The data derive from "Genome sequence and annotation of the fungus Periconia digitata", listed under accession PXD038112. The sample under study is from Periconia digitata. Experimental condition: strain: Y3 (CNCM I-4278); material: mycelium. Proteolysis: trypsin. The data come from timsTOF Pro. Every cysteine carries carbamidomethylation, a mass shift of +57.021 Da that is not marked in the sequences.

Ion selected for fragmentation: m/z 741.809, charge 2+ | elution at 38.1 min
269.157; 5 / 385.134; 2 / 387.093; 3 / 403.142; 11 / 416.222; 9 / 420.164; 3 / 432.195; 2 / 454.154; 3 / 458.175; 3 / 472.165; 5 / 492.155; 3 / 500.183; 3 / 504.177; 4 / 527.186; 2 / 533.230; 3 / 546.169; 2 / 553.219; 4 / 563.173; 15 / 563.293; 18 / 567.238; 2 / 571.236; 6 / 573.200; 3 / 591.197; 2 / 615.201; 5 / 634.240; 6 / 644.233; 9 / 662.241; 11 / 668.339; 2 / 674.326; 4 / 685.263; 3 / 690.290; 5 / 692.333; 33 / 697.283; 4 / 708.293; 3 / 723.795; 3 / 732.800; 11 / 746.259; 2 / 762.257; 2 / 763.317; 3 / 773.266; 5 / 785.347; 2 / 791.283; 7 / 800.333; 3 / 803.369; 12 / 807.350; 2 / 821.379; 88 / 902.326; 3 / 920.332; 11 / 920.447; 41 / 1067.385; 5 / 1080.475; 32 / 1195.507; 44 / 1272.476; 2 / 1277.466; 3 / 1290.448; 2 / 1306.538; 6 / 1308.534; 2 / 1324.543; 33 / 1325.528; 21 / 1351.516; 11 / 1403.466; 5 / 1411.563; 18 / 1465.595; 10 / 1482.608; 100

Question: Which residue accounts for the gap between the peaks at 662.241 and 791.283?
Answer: They sit 129.042 apart, and that matches glutamate (E) (residue mass 129.043).

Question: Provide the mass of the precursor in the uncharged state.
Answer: Subtract 1.00728 from the m/z and multiply the result by 2: 1481.603 Da.

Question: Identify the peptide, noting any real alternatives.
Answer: {"ASEDCVEEFFHL": 0.99}

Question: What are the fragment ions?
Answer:
mz,ion
269.16,y2
416.22,y3
563.29,y4
692.33,y5
821.38,y6
920.45,y7
1080.48,y8
1195.51,y9
1324.54,y10
1411.56,y11
403.14,b4
563.17,b5
662.24,b6
791.28,b7
920.33,b8
1067.39,b9
1351.52,b11
674.33,y5-H2O
803.37,y6-H2O
1306.54,y10-H2O
697.28,y11-H2O++
385.13,b4-H2O
644.23,b6-H2O
773.27,b7-H2O
732.80,p-H2O++
1482.61,p

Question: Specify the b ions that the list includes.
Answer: b4, b5, b6, b7, b8, b9 and b11.